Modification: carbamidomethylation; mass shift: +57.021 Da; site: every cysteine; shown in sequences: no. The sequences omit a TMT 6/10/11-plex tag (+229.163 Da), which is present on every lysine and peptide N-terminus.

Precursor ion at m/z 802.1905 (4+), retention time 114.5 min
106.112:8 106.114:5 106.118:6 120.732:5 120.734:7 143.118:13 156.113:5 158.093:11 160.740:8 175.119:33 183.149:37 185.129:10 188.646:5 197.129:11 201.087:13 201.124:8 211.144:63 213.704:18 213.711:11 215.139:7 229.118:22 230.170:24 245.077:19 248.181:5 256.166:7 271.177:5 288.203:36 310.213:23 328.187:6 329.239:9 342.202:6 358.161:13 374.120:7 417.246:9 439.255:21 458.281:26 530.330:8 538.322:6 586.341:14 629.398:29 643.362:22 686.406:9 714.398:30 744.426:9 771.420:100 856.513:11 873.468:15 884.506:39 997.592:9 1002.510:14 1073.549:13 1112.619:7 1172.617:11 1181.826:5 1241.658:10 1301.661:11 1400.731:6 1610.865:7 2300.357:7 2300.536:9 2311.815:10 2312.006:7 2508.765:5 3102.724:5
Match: VEQGAGILDEIAAVPLVEVAEEDVLELR (firm)
Elemental formula: C139[13C]4H238N33[15N]O48 | Theoretical neutral mass: 3204.7332 Da | Precursor mass error: -0.1 ppm | Intensity explained: 84% | Protein: Zinc finger 30C (zf30C, O44122) | Location: 305-332 | Taxon: Drosophila melanogaster | Order not shown by the fragments: I11-V14, P15-L16
Identified fragments:
158.093  y1-NH3
175.119  y1
183.149  internal PL-CO
185.129  internal IA
197.129  internal VP
201.087  internal AE
201.124  internal LD-CO
211.144  internal PL
229.118  internal LD
230.170  tag ion
245.077  internal DE
256.166  internal IAA
271.177  y2-NH3
288.203  y2
310.213  internal VPL
328.187  internal VEV
329.239  b1
342.202  internal ILD
358.161  internal LDE
374.120  internal EED
417.246  y3
439.255  internal PLVE
458.281  b2
530.330  y4
538.322  internal PLVEV
586.341  b3
629.398  y5
643.362  b4
686.406  a5
714.398  b5
744.426  y6
771.420  b6
856.513  a7
873.468  y7
884.506  b7
997.592  b8
1002.510  y8
1073.549  y9
1112.619  b9
1172.617  y10
1241.658  b10
1301.661  y11
1400.731  y12
1610.865  y14

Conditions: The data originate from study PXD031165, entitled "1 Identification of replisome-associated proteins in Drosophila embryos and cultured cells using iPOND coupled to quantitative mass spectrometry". Sample origin: Drosophila melanogaster. The sample: material: whole embryos; time: 3-5 h after egg laying (post-MZT); extract: iPOND streptavidin pull-down of EdU-labelled nascent chromatin; multiplexed conditions: EdU pulse and thymidine chase replicates. Proteins were digested with trypsin. Fragmentation was carried out by HCD.